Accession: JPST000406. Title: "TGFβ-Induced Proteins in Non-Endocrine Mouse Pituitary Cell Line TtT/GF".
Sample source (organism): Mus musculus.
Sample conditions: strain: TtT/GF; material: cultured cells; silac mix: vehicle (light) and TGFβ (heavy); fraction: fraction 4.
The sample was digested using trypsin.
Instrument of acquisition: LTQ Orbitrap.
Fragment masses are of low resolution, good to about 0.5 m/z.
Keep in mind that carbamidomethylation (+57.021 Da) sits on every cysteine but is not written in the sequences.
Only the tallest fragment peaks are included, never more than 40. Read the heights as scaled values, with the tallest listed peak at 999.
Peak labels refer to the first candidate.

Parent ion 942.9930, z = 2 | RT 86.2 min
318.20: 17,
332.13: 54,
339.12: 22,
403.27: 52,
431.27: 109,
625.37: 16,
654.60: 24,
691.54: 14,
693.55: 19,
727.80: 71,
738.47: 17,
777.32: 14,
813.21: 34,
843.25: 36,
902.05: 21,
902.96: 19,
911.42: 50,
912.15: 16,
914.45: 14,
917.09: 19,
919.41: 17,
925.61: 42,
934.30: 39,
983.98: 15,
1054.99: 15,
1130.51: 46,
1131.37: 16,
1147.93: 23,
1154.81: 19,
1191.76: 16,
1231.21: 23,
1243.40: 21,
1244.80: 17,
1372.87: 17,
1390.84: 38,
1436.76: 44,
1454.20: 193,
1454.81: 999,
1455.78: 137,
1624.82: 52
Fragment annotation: nothing assigned
Matches: no confident match
Neutral mass: 1883.971 Da